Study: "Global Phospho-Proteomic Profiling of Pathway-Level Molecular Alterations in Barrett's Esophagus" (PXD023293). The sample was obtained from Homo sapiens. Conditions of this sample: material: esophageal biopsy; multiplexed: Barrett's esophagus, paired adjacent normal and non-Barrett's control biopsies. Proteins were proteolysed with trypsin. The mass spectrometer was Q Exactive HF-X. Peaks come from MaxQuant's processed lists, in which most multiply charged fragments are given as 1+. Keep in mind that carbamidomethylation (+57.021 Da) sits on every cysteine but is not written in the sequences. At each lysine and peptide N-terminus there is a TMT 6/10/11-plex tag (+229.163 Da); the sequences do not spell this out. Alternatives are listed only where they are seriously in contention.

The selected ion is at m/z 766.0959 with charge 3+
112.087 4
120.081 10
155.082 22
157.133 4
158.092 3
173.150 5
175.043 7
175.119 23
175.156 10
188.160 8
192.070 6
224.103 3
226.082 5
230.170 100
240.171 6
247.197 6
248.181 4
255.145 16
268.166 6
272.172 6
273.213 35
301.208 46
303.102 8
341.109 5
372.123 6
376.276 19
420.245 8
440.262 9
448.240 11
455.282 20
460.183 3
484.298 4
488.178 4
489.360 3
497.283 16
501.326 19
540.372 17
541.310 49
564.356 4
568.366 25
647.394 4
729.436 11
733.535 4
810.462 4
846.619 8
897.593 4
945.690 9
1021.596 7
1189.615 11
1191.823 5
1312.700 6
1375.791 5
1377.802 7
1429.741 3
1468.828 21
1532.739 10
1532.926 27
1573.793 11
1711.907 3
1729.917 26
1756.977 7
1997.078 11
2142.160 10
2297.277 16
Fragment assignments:
y1: 175.119
y2: 272.172
y4: 440.262
y5: 541.310
b1: 301.208
b3: 455.282
b4: 568.366
y1-NH3: 158.092
y2-NH3: 255.145
a1: 273.213
a4: 540.372
internal-PGI: 268.166
Imm-R-NH3: 112.087
intact tag: 230.170
Rank 1: APGIPSGMETLKDTPAPR
Est. probability: 0.90
PTMs: only the fixed ones
Theoretical neutral mass: 2295.2662 Da
Intensity explained: 45%
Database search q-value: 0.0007
Protein: Sulfotransferase 1A1 (SULT1A1, P50225)
Residues: 86-103
Taxon: Homo sapiens
Order not shown by the fragments: P2-G3, P5-D13, P15-A16